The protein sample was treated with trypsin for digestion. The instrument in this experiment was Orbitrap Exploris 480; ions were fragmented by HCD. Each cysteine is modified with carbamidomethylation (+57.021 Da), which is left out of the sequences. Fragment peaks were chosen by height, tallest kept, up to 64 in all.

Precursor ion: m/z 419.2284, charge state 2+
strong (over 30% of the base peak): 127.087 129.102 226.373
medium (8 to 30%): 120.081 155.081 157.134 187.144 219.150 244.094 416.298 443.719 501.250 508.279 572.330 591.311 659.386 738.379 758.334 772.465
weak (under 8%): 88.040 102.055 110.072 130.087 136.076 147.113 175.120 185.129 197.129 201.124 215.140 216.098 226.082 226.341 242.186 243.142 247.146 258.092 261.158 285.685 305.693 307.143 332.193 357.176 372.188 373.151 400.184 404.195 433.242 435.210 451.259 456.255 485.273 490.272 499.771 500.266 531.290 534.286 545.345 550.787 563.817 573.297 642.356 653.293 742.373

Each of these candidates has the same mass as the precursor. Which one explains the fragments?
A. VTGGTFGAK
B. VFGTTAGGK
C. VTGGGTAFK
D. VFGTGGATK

Option B: VFGTTAGGK. Number of matched b and y ions: 3 for A, 8 for B, 4 for C and 6 for D.

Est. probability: 99%
Identified fragments: 147.113 (y1); 261.158 (y3); 332.193 (y4); 433.242 (y5); 534.286 (y6); 591.311 (y7); 738.379 (y8); 247.146 (b2); 129.102 (y1-H2O); 130.087 (y1-NH3); 573.297 (y7-H2O); 219.150 (a2); 120.081 (imm. F)
Likely co-fragmented peptide: LKNELNELRK (3+), giving 242.186 (b2); 416.298 (y3); 485.273 (b4); 545.345 (y4); 659.386 (y5); 772.465 (y6)